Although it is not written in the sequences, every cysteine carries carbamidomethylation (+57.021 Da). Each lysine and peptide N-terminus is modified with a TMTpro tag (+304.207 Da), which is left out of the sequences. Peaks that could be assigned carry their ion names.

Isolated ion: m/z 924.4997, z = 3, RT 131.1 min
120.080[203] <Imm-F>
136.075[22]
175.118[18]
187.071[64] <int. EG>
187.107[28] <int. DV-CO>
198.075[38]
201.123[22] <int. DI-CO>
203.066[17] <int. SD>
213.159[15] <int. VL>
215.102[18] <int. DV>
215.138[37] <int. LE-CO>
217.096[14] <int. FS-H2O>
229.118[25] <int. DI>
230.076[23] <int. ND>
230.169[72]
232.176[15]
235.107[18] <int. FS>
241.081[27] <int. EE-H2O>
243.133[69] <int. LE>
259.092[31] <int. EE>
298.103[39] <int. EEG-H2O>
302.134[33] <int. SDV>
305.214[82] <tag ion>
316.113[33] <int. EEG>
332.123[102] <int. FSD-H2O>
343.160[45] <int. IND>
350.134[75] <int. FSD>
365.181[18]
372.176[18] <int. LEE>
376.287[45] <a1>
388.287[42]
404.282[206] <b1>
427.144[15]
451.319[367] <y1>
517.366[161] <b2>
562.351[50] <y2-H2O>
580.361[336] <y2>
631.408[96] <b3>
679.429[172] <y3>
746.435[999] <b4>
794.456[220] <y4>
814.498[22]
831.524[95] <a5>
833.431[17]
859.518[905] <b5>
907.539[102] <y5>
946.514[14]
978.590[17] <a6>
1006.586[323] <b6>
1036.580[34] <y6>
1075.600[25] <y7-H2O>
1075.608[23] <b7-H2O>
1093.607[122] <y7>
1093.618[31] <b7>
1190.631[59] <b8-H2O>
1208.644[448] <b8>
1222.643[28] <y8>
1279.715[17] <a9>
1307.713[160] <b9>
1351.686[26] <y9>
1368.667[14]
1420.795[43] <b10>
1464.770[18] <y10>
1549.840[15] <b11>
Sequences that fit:
- VINDIFSDVLEEGELDVEK | 99%
Modified residues: only the fixed ones | Theoretical neutral mass: 2770.4774 Da | Error: -0.0 ppm | Matched intensity: 95% | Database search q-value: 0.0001 | From protein: Anillin (Anln, Q8K298) | Position in protein: 559-577 | Species: Mus musculus | Measured neutral mass: 2770.477 Da

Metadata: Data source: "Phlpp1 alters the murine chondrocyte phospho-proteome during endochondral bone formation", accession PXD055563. Taxonomy: Mus musculus. Cell lysis in SDS/TEAB, S-trap trypsin digestion, TMTpro labelling, basic pH fractionation into 12 concatenated fractions; part analysed as total proteome, rest Fe-NTA phosphopeptide enriched; nanoLC C18 120 min gradient, Orbitrap Eclipse DDA. Recorded for this sample: material: chondrocytes; extract: total protein (unenriched); fraction: 10. Digestion: trypsin.